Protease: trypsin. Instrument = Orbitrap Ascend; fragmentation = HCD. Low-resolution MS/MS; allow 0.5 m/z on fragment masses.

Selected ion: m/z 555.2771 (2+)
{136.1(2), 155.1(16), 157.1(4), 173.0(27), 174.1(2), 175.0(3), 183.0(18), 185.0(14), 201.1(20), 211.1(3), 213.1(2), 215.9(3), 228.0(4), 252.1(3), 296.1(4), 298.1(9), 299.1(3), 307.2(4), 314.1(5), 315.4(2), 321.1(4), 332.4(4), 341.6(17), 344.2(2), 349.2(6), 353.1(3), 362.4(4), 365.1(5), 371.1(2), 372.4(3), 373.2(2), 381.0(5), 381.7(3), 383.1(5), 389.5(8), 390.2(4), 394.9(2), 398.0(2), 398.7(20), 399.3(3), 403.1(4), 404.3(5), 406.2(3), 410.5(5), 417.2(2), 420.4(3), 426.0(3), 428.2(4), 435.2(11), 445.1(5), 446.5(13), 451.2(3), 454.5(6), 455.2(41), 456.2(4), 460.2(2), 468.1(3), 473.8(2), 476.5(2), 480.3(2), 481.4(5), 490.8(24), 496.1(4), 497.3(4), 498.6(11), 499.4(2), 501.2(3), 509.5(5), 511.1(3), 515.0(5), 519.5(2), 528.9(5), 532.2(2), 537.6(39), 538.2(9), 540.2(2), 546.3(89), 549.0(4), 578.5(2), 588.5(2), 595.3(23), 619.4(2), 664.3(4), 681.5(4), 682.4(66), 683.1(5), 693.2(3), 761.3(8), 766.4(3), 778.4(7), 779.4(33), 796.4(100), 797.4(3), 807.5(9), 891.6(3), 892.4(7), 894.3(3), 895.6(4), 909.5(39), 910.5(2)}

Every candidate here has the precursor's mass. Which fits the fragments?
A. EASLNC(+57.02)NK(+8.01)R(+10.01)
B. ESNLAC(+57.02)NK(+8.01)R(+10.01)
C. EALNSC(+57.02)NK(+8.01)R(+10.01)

Option: C; peptide: EALNSC(+57.02)NK(+8.01)R(+10.01).

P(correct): 0.99
Assignments: 185.0 (y1 +R(+10.01)); 435.2 (y3 +NK(+8.01)); 595.3 (y4 +C(+57.02)); 298.1 (y4++); 682.4 (y5 +S); 341.6 (y5++); 796.4 (y6 +N); 398.7 (y6++); 909.5 (y7 +L); 455.2 (y7++); 490.8 (y8++ +A); 201.1 (b2 +EA); 314.1 (b3 +L); 428.2 (b4 +N); 664.3 (y5-H2O); 778.4 (y6-H2O); 779.4 (y6-NH3); 892.4 (y7-NH3); 183.0 (b2-H2O); 296.1 (b3-H2O); 497.3 (b5-H2O); 173.0 (a2); 546.3 (precursor-H2O++); 797.4 (y6 13C); 910.5 (y7 13C)